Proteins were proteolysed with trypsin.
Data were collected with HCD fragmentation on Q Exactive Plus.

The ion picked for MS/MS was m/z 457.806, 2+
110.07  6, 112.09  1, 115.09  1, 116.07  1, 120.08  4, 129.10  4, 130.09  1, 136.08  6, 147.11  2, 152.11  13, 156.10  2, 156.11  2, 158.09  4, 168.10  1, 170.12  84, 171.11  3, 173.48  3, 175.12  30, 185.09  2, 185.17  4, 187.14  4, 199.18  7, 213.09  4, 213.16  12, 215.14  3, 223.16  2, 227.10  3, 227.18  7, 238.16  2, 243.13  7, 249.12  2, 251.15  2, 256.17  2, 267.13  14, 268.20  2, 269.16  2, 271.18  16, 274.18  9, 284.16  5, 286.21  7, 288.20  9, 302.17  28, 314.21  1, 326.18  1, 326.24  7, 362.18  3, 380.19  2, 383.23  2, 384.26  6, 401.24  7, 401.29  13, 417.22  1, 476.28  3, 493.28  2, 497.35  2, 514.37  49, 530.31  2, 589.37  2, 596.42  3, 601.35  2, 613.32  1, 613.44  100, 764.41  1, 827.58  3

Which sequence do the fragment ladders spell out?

Precursor record: m/z 457.806 | charge 2+ | neutral mass 913.597 Da.

With water plus a proton (19.018) as the starting point, the y ladder from the C-terminus reads:
y1 175.12: +156.10 = R
y2 288.20: +113.08 = L/I
y3 401.29: +113.09 = L/I
y4 514.37: +113.08 = L/I
y5 613.44: +99.07 = V
y? 827.58: +214.14 = a mass that would fit L/I + T
The last y ion falls 87.02 short of MH+, which corresponds to S

b ions, from the N-terminus, starting at a proton (1.007):
b? 302.17: +301.16 = a gap of unknown composition
b? 401.24: +99.07 = V

From these steps alone: S<gap 214.14>VLLLR. Read L as L or I.

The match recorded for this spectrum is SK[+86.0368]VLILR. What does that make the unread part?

K[+86.0368] weighs 214.132, for the gap of 214.14.
Calculated mass 913.596 Da; observed 913.597 Da.

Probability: 90%
Peaks accounted for: immonium R-NH3 = 112.09, y1-NH3 = 158.09, y1 = 175.12, int. VL-CO = 185.17, int. LI-CO = 199.18, int. VL = 213.16, int. LI = 227.18, y2-NH3 = 271.18, a2 = 274.18, b2-H2O = 284.16, y2 = 288.20, b2 = 302.17, b5++ = 314.21, int. VLI = 326.24, b3-H2O = 383.23, y3-NH3 = 384.26, b3 = 401.24, y3 = 401.29, y4-NH3 = 497.35, y4 = 514.37, y5-NH3 = 596.42, y5 = 613.44, y6 = 827.58